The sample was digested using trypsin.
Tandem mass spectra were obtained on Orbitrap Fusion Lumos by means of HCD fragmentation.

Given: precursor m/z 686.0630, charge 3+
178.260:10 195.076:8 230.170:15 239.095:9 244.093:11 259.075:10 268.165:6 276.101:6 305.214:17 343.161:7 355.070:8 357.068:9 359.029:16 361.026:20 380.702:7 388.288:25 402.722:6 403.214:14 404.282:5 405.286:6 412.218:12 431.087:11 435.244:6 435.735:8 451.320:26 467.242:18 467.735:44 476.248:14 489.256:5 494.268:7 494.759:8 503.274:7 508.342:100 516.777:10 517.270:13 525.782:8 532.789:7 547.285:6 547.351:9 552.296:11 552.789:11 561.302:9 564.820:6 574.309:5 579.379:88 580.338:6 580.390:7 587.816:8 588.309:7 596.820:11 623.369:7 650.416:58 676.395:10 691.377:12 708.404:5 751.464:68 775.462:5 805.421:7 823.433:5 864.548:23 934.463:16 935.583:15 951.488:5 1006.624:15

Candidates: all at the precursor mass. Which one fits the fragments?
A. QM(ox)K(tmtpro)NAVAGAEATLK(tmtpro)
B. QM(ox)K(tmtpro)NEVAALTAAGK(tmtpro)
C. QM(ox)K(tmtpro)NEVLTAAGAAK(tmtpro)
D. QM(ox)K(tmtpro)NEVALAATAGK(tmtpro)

B, namely QM(ox)K(tmtpro)NEVAALTAAGK(tmtpro).

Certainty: 99%
Ion assignments:
NE internal: 244.093
b2-NH3: 259.075
b2: 276.101
cleaved tag: 305.214
NEV internal: 343.161
b4-H2O^2+: 402.722
b4-NH3^2+: 403.214
y1: 451.320
b5-H2O^2+: 467.242
b5-NH3^2+: 467.735
b5^2+: 476.248
y2: 508.342
b6-H2O^2+: 516.777
b6-NH3^2+: 517.270
b6^2+: 525.782
K(tmtpro)N internal: 547.351
b7-H2O^2+: 552.296
b7-NH3^2+: 552.789
b7^2+: 561.302
y3: 579.379
b8-H2O^2+: 587.816
b8-NH3^2+: 588.309
b8^2+: 596.820
y4: 650.416
K(tmtpro)NE internal: 676.395
b3-NH3: 691.377
b3: 708.404
y5: 751.464
K(tmtpro)NEV internal: 775.462
b4-NH3: 805.421
M(ox)K(tmtpro)NE internal: 823.433
y6: 864.548
b5-NH3: 934.463
y7: 935.583
b5: 951.488
y8: 1006.624